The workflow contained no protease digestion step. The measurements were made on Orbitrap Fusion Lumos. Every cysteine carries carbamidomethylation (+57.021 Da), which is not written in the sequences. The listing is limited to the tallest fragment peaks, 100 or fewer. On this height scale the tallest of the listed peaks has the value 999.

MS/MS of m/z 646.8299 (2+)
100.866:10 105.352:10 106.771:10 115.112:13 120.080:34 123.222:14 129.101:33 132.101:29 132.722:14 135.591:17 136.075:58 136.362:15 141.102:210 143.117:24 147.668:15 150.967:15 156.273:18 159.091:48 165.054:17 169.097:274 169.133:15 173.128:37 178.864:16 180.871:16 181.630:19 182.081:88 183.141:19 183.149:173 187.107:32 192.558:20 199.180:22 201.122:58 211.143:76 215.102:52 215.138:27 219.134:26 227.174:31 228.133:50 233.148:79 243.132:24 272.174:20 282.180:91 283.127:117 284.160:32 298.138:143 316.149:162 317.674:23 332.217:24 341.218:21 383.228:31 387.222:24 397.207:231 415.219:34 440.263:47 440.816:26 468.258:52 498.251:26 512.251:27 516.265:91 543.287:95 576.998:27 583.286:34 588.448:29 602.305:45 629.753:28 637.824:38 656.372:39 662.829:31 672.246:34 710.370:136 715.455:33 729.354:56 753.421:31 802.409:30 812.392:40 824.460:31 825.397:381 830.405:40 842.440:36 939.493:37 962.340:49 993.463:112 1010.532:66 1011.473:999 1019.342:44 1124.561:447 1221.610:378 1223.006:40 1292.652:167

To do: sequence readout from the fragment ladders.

For precursor m/z 646.8299 and charge 2+: neutral mass 1291.645 Da.

y series, C-terminal residue first, counted from water plus a proton (19.018):
y1 182.081: +163.063 = Y
y2 283.127: +101.046 = T
y? 710.370: +427.243 = a gap, left open
y? 825.397: +115.027 = D
y? 1011.473: +186.076 = W
y? 1124.561: +113.088 = L/I
y? 1221.610: +97.049 = P
Between the last y ion and the whole peptide (MH+): 71.04 = A

Reading from the N-terminal end, the b series starts at a proton (1.007):
b2 169.097: +168.090 = possibly A + P (order not shown)
b3 282.180: +113.083 = L/I
b4 468.258: +186.078 = W
b5 583.286: +115.028 = D
b7 824.460: +241.174 = possibly K + L/I (order not shown)
b? 1010.532: +186.072 = possibly W, or A + D, or E + G (order not shown)
End of the b ladder to MH+ - H2O: 264.11 = possibly T + Y (order not shown)

These steps get as far as APLWD[gap 241.174][gap 186.072]TY, leaving the gaps open. L is written for L/I.

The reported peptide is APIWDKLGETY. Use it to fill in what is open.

Gap 241.174 -> KL (241.179)
Gap 186.072 -> GE (186.064)
Calculated mass 1291.645 Da; observed 1291.645 Da.

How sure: 0.99
Fragment annotation:
182.081,y(1)
283.127,y(2)
710.370,y(6)
825.397,y(7)
1011.473,y(8)
1124.561,y(9)
1221.610,y(10)
169.097,b(2)
282.180,b(3)
468.258,b(4)
583.286,b(5)
824.460,b(7)
1010.532,b(9)
993.463,y(8)-H2O
602.305,y(10)-H2O²⁺
141.102,a(2)
440.263,a(4)
637.824,parent-H2O²⁺
1292.652,parent
183.149,int(PI-CO)
211.143,int(PI)
512.251,int(PIWD)
543.287,int(IWDK)
136.075,imm(Y)
159.091,imm(W)